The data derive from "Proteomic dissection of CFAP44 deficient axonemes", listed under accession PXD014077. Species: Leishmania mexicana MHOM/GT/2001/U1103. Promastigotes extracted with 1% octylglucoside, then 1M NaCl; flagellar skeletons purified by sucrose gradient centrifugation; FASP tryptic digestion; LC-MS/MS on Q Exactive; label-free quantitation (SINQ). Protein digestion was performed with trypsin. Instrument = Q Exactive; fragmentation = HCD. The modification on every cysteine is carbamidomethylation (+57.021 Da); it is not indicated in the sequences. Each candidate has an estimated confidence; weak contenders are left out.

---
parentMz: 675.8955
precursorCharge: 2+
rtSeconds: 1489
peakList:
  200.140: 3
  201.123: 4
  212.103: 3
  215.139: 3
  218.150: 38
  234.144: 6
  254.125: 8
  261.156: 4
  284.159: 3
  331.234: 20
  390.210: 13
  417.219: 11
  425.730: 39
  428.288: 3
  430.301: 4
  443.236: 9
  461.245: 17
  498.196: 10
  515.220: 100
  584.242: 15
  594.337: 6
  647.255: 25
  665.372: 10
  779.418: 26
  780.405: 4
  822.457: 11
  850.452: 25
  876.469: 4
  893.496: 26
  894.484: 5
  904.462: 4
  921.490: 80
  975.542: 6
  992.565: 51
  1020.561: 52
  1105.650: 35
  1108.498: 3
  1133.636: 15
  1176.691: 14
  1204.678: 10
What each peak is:
m/z 200.14: y2-H2O
m/z 201.12: y2-NH3
m/z 218.15: y2
m/z 331.23: y3
m/z 390.21: b8++
m/z 417.22: b9-NH3++
m/z 425.73: b9++
m/z 430.30: y4
m/z 461.25: b10++
m/z 594.34: b6
m/z 665.37: b7
m/z 779.42: b8
m/z 822.46: a9
m/z 850.45: b9
m/z 893.50: a10
m/z 904.46: b10-NH3
m/z 921.49: b10
m/z 992.57: a11
m/z 1020.56: b11
m/z 1105.65: a12
m/z 1133.64: b12
m/z 1176.69: a13
m/z 1204.68: b13
Call: RPPATAANAAVLAK (0.99)
Elemental formula: C59H103N19O17
Intensity explained: 71%
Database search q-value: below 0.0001
Source protein: Peptidase M28 domain-containing protein (LMXM_26_1040, E9AY83)
Location: 390-403